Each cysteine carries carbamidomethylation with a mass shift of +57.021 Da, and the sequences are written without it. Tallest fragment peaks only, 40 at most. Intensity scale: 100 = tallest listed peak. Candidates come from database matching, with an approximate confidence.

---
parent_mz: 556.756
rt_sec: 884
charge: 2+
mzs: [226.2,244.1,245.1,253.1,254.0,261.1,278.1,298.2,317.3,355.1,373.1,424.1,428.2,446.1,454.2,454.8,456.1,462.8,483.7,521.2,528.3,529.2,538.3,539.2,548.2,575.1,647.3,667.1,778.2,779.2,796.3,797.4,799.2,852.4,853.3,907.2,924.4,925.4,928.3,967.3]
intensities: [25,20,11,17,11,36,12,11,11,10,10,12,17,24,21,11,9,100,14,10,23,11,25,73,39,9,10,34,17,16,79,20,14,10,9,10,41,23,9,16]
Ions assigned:
  261.1 y(2)
  424.1 y(3)
  538.3 y(4)
  667.1 y(5)
  796.3 y(6)
  924.4 y(7)
  462.8 y(7)(2+)
  528.3 y(8)(2+)
  446.1 b(4)
  575.1 b(5)
  852.4 b(7)
  521.2 y(4)-17
  778.2 y(6)-18
  428.2 b(4)-18
  797.4 y(6)+i
  925.4 y(7)+i
Plausible peptides: {"GMKEENYNK": "99%"}
Intensity explained: 55% | Protein's organism: Bacillus subtilis | Stretches of unproven order: N8-K9

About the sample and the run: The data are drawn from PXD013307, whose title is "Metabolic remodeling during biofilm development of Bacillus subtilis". The sample derives from Bacillus subtilis subsp. subtilis NCIB 3610 = ATCC 6051 = DSM 10. Sample conditions: strain: NCIB 3610; material: pellicle biofilm cells; time: 32 h. Proteolytic enzyme: trypsin. Note that fragmentation was by HCD. Low-resolution MS/MS; allow 0.5 m/z on fragment masses.